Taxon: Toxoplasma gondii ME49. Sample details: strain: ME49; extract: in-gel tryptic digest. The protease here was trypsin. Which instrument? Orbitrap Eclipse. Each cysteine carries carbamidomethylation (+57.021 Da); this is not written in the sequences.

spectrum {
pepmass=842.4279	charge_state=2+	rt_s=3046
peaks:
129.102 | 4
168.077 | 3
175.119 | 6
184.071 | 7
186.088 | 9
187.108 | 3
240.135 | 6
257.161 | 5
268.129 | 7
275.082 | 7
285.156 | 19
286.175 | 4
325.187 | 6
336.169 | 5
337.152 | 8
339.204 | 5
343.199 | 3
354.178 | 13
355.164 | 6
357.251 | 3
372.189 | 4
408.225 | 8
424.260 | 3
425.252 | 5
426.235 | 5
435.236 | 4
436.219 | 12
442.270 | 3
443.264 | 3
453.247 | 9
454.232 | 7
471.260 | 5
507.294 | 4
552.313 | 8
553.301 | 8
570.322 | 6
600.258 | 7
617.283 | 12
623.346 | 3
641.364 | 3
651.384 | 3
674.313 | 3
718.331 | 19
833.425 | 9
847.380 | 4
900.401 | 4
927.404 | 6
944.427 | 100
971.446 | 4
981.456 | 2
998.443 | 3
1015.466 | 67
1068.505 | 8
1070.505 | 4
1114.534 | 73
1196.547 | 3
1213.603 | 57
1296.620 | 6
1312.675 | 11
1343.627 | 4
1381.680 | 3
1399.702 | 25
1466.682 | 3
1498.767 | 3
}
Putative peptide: QGVSVVVAPETPCQGR - firm, 99%
Modifications: only the fixed ones
Chemical formula: C70H118N22O24S
Theoretical neutral mass: 1682.8410 Da
Explained intensity: 79%
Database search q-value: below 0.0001
Source protein: methionine--tRNA ligase (TGME49_289300, S8G878)
Protein positions: 956-971
Organism: Toxoplasma gondii
Precursor neutral mass: 1682.841 Da
Residues the ladder does not order: Q1-G2, P12-G15
Identified fragments: y1 = 175.119, y5 = 617.283, y6 = 718.331, y7 = 847.380, y8 = 944.427, y9 = 1015.466, y10 = 1114.534, y11 = 1213.603, y12 = 1312.675, y13 = 1399.702, y14 = 1498.767, b2 = 186.088, b3 = 285.156, b4 = 372.189, b5 = 471.260, b6 = 570.322, y5-NH3 = 600.258, y8-NH3 = 927.404, y9-NH3 = 998.443, y13-H2O = 1381.680, b2-H2O = 168.077, b3-NH3 = 268.129, b4-H2O = 354.178, b4-NH3 = 355.164, b5-H2O = 453.247, b5-NH3 = 454.232, b6-H2O = 552.313, b6-NH3 = 553.301, b7-H2O = 651.384, a3 = 257.161, a5 = 443.264, parent-H2O^2 = 833.425, internal-VS = 187.108, internal-VSV = 286.175, internal-GVSV = 343.199